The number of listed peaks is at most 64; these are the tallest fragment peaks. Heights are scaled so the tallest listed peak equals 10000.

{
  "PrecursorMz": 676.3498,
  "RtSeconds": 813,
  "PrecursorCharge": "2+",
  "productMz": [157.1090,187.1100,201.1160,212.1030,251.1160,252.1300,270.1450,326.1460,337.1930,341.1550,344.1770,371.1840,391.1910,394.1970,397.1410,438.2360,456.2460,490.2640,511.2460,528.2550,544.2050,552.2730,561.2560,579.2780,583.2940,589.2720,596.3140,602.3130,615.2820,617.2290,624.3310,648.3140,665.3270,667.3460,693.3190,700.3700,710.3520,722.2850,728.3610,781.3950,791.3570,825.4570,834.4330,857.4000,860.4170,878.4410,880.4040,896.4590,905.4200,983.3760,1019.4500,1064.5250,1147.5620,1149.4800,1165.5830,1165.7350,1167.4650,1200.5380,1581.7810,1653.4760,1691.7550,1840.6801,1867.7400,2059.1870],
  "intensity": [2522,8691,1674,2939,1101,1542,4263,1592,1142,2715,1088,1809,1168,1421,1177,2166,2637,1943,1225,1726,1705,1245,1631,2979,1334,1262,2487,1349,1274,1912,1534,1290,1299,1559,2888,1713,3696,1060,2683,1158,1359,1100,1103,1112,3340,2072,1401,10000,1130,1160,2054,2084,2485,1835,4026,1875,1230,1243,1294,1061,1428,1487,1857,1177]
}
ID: NPNTTSLPAPATPA
Posterior probability: 95%
Mods: none | Theoretical neutral mass: 1350.6779 Da | Precursor error: +5.3 ppm | Intensity explained: 45% | Bonds covered: 8 of 13 | From protein: NEDD4-like E3 ubiquitin-protein ligase WWP2 (WWP2, O00308) | Position in protein: 266-279 | Neutral mass: 1350.685 Da | Stretches of unproven order: N1-P2, P8-A9, P10-A11, P13-A14
Labelled peaks: 187.1100 = y2, 456.2460 = y5, 624.3310 = y7, 212.1030 = b2, 326.1460 = b3, 528.2550 = b5, 615.2820 = b6, 728.3610 = b7, 896.4590 = b9, 1064.5250 = b11, 1165.5830 = b12, 270.1450 = y3-H2O, 438.2360 = y5-H2O, 710.3520 = b7-H2O, 878.4410 = b9-H2O, 1147.5620 = b12-H2O, 700.3700 = a7, 667.3460 = prec-H2O^2+, 337.1930 = internal PAPA

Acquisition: In terms of species, the sample is from Homo sapiens. Experimental condition: run type: fraction series; strain: IHW09060; material: HLA-homozygous B lymphoblastoid cells; medium: RPMI with 15% fetal bovine serum and sodium pyruvate; extract: HLA-DQ-bound peptides (SPVL3 antibody affinity eluate); fraction: RP-HPLC fraction 18. Digestion: none; peptides measured without protease treatment. Spectra were acquired on TripleTOF 5600.